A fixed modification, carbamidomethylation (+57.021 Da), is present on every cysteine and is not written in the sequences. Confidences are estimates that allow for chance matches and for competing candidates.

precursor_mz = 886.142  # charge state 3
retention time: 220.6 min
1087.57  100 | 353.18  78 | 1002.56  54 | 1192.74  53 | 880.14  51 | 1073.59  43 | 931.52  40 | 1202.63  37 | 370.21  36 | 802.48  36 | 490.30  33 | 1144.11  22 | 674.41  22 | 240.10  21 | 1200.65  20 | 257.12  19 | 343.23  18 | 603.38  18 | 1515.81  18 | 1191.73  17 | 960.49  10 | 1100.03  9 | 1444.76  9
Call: QQLITEGTAAKAELEAAEQALTLTR - high
Formula: C113H194N32O41; Theoretical neutral mass: 2655.4079 Da; Explained intensity: 86%; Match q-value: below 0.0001; Protein: Nuclease SbcCD subunit C (sbcC, Q88LB1); Organism: Pseudomonas putida; Order not shown by the fragments: T5-K11, E13-L14, T22-R25
Interpreted peaks: [(1087.57, "y21²⁺"), (353.18, "b3-NH3"), (1002.56, "y9"), (880.14, "prec-H2O³⁺"), (1073.59, "y10"), (931.52, "y8"), (1202.63, "y11"), (370.21, "b3"), (802.48, "y7"), (490.30, "y4"), (1144.11, "y22²⁺"), (674.41, "y6"), (240.10, "b2-NH3"), (1200.65, "y23²⁺"), (257.12, "b2"), (603.38, "y5"), (1515.81, "y14"), (1444.76, "y13")]

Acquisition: The sample derives from Pseudomonas putida KT2440. The sample: strain: PaW85 (KT2440 isogenic); material: whole cells; genotype: rluA deletion; medium: M9 glucose + casamino acids; time: mid-log phase. The digest was prepared with trypsin. The data come from LTQ Orbitrap XL.